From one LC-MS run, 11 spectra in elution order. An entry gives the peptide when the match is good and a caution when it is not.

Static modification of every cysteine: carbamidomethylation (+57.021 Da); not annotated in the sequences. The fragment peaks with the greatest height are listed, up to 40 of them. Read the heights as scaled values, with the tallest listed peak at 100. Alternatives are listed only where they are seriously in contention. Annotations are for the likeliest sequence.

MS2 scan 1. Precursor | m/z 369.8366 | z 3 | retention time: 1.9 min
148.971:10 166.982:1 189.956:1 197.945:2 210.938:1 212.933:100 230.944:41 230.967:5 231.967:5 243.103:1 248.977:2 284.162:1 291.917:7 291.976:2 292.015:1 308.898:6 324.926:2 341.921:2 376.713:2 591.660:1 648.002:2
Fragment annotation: no ion series assigned
Best candidate: unknown

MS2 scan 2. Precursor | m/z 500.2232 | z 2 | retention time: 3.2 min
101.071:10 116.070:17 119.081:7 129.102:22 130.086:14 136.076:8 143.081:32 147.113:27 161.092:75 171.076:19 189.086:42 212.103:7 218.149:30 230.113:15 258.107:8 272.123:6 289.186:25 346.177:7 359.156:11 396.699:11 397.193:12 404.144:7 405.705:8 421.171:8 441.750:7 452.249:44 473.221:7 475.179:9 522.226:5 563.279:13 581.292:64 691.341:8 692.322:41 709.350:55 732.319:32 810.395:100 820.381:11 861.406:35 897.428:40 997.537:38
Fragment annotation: no ion series assigned
Best candidate: no confident match
Seems to contain ions of: TSTQEYAAK (2+), giving y1 147.113, b2 189.086, y2 218.149, y3 289.186, y4 452.249, y5 581.292, y6 709.350, y7 810.395, y8 897.428

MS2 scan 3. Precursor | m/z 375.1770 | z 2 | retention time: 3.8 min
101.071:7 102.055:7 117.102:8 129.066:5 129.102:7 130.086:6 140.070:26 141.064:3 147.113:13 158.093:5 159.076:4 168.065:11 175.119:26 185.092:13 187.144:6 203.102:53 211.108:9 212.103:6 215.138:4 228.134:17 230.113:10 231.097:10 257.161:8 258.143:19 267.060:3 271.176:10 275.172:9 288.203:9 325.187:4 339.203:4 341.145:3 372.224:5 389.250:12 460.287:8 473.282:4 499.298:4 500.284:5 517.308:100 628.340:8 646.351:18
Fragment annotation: no ion series assigned
Best candidate: unidentified

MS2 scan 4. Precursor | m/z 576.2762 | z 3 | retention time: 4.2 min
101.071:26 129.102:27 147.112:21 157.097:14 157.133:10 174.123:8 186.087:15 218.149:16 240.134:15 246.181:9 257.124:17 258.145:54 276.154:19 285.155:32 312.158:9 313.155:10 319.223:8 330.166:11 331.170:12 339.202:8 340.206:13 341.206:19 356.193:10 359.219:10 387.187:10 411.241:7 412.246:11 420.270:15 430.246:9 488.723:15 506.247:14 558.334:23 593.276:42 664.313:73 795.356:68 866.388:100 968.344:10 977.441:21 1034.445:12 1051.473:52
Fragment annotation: no ion series assigned
Best candidate: not identified

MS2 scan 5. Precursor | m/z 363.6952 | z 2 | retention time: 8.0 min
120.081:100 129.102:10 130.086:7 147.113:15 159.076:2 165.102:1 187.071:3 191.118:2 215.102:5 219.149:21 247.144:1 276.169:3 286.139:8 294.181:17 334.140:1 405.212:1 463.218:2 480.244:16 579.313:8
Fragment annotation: no ion series assigned
Best candidate: unidentified

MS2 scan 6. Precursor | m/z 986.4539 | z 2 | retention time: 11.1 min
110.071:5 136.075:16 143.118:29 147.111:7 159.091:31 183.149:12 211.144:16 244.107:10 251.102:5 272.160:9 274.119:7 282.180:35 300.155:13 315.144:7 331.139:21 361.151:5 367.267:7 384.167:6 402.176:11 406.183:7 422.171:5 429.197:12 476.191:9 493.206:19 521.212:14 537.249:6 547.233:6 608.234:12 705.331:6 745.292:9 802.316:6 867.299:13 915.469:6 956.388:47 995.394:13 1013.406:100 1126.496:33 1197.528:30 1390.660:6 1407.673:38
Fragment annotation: [(147.111, "y1"), (422.171, "y3"), (493.206, "y4"), (608.234, "y5"), (745.292, "y6"), (802.316, "y7"), (956.388, "y9"), (1013.406, "y10"), (1126.496, "y11"), (1197.528, "y12"), (1407.673, "y14"), (251.102, "b2"), (995.394, "y10-H2O"), (476.191, "b4-H2O"), (547.233, "b5-H2O"), (183.149, "internal PL-CO"), (211.144, "internal PL"), (244.107, "internal WG"), (274.119, "internal SW"), (282.180, "internal APL"), (315.144, "internal WGA"), (331.139, "internal SWG"), (402.176, "internal SWGA"), (110.071, "immonium H"), (136.075, "immonium Y"), (159.091, "immonium W")]
Best candidate: YSWGAPLAIGPGGHDACDK
Assignment confidence: 0.99
Molecular formula: C87H126N24O27S | Calculated mass: 1970.8945 Da | Backbone bonds with an ion: 12 of 18

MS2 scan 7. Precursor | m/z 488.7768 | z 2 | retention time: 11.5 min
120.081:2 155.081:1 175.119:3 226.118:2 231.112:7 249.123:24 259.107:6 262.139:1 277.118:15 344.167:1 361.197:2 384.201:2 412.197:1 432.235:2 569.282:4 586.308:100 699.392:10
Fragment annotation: no ion series assigned
Best candidate: unknown

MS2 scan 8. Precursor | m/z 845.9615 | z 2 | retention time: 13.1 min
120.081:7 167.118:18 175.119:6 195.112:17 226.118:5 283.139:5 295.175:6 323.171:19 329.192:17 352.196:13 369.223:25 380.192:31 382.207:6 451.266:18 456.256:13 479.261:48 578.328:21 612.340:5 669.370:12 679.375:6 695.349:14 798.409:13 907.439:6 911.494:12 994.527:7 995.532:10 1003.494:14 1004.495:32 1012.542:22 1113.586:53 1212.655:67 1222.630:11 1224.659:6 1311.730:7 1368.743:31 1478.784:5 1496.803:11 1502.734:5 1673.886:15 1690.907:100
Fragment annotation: no ion series assigned
Best candidate: no peptide assigned

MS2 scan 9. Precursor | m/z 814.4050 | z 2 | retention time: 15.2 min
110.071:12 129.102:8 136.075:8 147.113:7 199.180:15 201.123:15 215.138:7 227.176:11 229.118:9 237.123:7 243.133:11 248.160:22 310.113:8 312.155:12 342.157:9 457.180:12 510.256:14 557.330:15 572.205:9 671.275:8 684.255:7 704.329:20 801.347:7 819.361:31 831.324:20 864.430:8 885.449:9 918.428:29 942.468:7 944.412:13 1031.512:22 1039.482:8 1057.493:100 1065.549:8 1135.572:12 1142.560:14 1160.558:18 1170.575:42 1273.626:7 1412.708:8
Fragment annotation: [(147.113, "y1"), (557.330, "y5"), (864.430, "y7"), (1135.572, "y10"), (229.118, "b2"), (129.102, "y1-H2O"), (312.155, "b3-H2O"), (201.123, "a2"), (136.075, "immonium Y")]
Best candidate: DLTYASLCFPEAIK
Assignment confidence: 0.90
Molecular formula: C74H114N16O23S | Calculated mass: 1626.7963 Da | Backbone bonds with an ion: 5 of 13

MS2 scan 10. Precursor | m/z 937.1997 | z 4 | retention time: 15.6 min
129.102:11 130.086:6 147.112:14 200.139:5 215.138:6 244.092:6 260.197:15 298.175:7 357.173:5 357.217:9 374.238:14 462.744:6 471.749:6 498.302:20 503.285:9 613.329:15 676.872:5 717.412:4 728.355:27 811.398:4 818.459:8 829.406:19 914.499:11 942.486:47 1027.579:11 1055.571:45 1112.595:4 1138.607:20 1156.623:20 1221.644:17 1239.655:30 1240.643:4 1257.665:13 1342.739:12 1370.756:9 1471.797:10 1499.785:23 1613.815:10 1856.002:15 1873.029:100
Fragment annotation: no ion series assigned
Best candidate: unknown

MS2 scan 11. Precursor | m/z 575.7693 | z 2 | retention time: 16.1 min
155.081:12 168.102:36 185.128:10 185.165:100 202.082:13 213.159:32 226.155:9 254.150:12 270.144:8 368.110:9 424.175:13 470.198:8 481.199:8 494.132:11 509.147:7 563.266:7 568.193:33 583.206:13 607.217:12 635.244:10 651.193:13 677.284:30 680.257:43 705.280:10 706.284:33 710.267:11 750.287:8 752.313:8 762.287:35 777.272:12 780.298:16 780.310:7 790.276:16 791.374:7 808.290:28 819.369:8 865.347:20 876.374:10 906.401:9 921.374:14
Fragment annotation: no ion series assigned
Best candidate: no peptide assigned

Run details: The digest was prepared with trypsin. MS/MS acquired on Orbitrap Fusion Lumos.